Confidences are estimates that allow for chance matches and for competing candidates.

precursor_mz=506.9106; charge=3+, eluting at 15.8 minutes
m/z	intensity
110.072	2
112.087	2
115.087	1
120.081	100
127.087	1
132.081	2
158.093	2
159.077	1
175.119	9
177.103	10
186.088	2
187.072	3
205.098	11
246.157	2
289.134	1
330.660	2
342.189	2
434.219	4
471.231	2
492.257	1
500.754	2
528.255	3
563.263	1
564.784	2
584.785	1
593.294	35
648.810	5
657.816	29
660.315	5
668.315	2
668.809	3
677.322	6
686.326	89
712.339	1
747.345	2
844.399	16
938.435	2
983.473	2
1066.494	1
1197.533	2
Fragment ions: {"175.119": "y1", "434.219": "y3", "563.263": "y4", "660.315": "y5", "330.660": "y5^2", "747.345": "y6", "844.399": "y7", "500.754": "y8^2", "564.784": "y9^2", "593.294": "y10^2", "657.816": "y11^2", "686.326": "y12^2", "205.098": "b2", "158.093": "y1-17", "289.134": "y2-17", "983.473": "y8-17", "584.785": "y10-17^2", "648.810": "y11-18^2", "677.322": "y12-18^2", "177.103": "a2", "159.077": "int GE-28", "186.088": "int GQ", "187.072": "int GE", "342.189": "int GQR", "471.231": "int EGQR", "112.087": "R-17 immonium", "120.081": "F immonium"}
Best candidate: FGEGQRPSPEQMR (99%)
Calculated monoisotopic mass: 1517.7045 Da | Error: +3.6 ppm | Bond coverage: 11 of 12 | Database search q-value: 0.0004 | Observed mass: 1517.710 Da

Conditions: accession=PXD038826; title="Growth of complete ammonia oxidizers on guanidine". Material from Candidatus Nitrospira inopinata was analysed. Proteomics of the comammox bacterium Nitrospira inopinata grown on guanidine or ammonium as sole substrate. The design compares protein expression between the two substrate treatments, with replicate cultures. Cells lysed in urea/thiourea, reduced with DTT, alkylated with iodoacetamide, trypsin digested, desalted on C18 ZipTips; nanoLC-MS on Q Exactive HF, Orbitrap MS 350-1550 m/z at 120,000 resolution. The peptides come from proteins digested with trypsin. Fragmentation was carried out by HCD, with Q Exactive HF as the instrument.